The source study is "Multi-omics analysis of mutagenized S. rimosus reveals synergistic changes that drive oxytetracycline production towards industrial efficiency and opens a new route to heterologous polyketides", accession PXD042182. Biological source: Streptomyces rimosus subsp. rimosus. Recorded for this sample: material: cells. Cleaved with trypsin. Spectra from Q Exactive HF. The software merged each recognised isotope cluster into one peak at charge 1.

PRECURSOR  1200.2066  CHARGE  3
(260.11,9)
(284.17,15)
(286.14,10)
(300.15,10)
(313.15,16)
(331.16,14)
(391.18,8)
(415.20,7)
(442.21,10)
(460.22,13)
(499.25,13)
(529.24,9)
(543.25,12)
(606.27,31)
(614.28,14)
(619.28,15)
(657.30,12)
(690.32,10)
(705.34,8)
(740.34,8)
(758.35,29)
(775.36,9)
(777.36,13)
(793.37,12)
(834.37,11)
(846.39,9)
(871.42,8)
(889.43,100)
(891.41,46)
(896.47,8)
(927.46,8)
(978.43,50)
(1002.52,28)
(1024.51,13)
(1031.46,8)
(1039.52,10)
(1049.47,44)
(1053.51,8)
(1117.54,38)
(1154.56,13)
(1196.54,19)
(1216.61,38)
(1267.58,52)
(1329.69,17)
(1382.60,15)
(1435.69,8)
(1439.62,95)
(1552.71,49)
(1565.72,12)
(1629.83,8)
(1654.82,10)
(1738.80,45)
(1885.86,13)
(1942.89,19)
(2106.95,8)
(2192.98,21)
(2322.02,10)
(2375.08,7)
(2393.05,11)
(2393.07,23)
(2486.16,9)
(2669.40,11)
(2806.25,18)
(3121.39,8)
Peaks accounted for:
y2 284.17
b4-H2O 313.15
b4 331.16
b5-H2O 460.22
y5 619.28
y6 690.32
b8-H2O 775.36
y7 777.36
b8 793.37
y8 834.37
y10 978.43
y11-H2O 1031.46
y11 1049.47
y12 1196.54
y13 1267.58
y14 1382.60
y15 1439.62
y16 1552.71
y17 1738.80
y18 1885.86
y19 1942.89
y21 2192.98
y22 2322.02
y23 2393.05
y27 2806.25
y30 3121.39
Top candidate: GTATFSDIANEVAESYGFWLGDAFASGGSAGYDHK (confidence 99%)
Molecular formula: C161H224N40O55
Precursor mass error: +0.5 ppm
Matched intensity: 49%
Bonds covered: 21 of 34
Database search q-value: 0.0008
Order not fixed by the main ion series: G1-T4, S6-I8, A9-V12, S15-Y16, S26-G27, G31-D33, H34-K35